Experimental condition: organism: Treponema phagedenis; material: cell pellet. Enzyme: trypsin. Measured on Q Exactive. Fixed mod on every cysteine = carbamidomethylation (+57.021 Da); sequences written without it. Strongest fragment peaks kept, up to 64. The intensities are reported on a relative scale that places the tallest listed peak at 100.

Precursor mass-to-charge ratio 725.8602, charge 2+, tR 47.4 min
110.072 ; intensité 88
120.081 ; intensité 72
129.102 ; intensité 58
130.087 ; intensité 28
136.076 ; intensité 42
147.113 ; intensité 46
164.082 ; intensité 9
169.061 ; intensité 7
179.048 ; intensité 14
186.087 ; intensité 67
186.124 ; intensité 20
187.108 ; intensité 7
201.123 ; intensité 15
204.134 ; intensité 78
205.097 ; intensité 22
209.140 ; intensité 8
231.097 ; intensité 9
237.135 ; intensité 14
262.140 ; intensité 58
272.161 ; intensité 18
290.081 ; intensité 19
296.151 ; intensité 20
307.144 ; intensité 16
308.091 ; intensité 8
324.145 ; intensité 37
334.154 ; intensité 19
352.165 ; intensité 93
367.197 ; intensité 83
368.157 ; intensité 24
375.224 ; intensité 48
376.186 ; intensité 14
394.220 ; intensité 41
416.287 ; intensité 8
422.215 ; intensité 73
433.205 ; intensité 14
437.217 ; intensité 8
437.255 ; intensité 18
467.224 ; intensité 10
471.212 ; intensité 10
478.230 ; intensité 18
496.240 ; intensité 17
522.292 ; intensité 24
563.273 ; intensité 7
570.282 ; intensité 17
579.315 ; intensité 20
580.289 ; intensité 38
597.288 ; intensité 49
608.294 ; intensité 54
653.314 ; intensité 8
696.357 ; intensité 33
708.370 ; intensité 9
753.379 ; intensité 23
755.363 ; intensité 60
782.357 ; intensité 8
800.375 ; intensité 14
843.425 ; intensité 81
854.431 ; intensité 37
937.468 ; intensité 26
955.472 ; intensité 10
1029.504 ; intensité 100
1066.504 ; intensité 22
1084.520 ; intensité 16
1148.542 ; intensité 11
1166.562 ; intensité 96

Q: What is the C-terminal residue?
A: Lysine, K.

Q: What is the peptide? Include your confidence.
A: ANVHWFVTEYGK (firm, 99%)

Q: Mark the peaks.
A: 110.072 -> immonium H, 120.081 -> immonium F, 129.102 -> y1-H2O, 130.087 -> y1-NH3, 136.076 -> immonium Y, 147.113 -> y1, 169.061 -> b2-NH3, 186.087 -> b2, 186.124 -> y2-H2O, 187.108 -> y2-NH3, 201.123 -> int VT, 204.134 -> y2, 209.140 -> int VH-CO, 231.097 -> int TE, 237.135 -> int VH, 296.151 -> int HW-CO, 324.145 -> int HW, 334.154 -> int WF, 367.197 -> y3, 394.220 -> a4, 422.215 -> b4, 471.212 -> int HWF, 478.230 -> y4-H2O, 496.240 -> y4, 570.282 -> int VHWF, 597.288 -> y5, 608.294 -> b5, 696.357 -> y6, 755.363 -> b6, 843.425 -> y7, 854.431 -> b7, 937.468 -> b8-H2O, 955.472 -> b8, 1029.504 -> y8, 1066.504 -> b9-H2O, 1084.520 -> b9, 1148.542 -> y9-H2O, 1166.562 -> y9

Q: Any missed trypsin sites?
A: Zero missed sites.

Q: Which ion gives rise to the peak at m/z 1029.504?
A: Ion y8 is the peak at m/z 1029.504: the last 8 residues (WFVTEYGK), charge 1+.

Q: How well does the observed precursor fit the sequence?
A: The m/z should be 725.8593 in theory, so the error is +1.2 ppm.